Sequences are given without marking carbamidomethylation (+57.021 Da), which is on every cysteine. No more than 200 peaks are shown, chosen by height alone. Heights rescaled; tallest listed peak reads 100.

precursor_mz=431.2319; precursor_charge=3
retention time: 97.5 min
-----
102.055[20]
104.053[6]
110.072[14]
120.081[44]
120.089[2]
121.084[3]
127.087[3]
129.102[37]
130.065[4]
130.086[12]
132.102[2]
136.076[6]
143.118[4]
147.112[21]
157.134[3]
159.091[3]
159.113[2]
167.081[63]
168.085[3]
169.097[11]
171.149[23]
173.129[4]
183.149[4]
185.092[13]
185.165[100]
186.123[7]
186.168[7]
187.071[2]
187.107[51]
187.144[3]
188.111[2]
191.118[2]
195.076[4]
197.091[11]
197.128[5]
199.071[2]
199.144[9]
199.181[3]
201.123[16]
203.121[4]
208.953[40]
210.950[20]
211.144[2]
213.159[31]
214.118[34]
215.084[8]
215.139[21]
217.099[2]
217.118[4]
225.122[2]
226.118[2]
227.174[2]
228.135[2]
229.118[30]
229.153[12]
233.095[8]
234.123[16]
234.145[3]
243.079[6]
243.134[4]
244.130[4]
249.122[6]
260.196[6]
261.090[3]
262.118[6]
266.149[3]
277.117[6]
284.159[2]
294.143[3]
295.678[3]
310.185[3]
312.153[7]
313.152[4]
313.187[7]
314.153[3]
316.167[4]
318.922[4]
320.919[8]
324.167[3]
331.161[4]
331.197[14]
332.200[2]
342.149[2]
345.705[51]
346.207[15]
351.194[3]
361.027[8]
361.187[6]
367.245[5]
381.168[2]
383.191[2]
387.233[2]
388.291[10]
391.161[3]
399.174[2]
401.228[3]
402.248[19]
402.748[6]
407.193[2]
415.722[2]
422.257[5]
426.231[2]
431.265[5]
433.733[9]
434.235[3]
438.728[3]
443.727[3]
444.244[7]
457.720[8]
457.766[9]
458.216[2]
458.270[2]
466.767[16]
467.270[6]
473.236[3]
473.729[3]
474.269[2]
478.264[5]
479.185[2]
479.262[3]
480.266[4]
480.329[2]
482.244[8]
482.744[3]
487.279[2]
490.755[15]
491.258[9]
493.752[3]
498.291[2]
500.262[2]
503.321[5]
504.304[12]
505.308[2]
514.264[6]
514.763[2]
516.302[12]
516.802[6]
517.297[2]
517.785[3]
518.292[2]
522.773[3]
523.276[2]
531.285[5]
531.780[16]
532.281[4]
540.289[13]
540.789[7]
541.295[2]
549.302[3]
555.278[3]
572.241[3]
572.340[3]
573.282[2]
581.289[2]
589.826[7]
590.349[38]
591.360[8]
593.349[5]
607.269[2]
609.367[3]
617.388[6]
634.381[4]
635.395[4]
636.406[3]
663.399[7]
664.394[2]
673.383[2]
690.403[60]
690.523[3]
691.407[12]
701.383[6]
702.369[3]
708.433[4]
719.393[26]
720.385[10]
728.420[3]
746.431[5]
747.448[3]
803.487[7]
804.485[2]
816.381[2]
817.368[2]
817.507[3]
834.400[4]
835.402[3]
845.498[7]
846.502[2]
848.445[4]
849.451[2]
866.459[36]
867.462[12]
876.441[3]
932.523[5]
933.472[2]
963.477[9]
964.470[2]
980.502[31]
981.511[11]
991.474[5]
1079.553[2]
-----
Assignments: 102.06 (a1), 104.05 (immonium M), 110.07 (immonium H), 169.10 (y2-18), 187.11 (y2), 188.11 (y2 13C), 233.10 (a2), 243.08 (b2-18), 261.09 (b2), 324.17 (y3), 342.15 (b3-18), 345.71 (y6(2+)), 346.21 (y6(2+) 13C), 367.25 (PLR internal), 402.25 (y7(2+)), 402.75 (y7(2+) 13C), 457.77 (y8-18(2+)), 458.27 (y8-18(2+) 13C), 466.77 (y8(2+)), 467.27 (y8(2+) 13C), 480.27 (y4), 480.33 (LPLR internal), 504.30 (PLRH internal), 505.31 (PLRH internal 13C), 516.30 (y9(2+)), 516.80 (y9(2+) 13C), 593.35 (y5), 673.38 (y6-17), 690.40 (y6), 691.41 (y6 13C), 803.49 (y7), 804.49 (y7 13C), 932.52 (y8)
Peptide: EMVELPLRHPA
Certainty: 99%
Modifications: none; Elemental formula: C57H94N16O16S; Calculated mass: 1290.6754 Da; Precursor mass error: -1.2 ppm; Backbone bonds with an ion: 8 of 10; Protein's organism: Homo sapiens; Peptide ends: one end was not made by the enzyme; Order taken from the database: E1-M2, P10-A11

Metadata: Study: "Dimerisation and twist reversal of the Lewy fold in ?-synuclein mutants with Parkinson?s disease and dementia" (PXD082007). The sample was sourced from Homo sapiens. Recorded for this sample: material: brain; extract: sarkosyl-insoluble fraction; method: label-free LC-MS/MS, Q Exactive Plus. Digestion was done with trypsin. Ion dissociation was performed by HCD.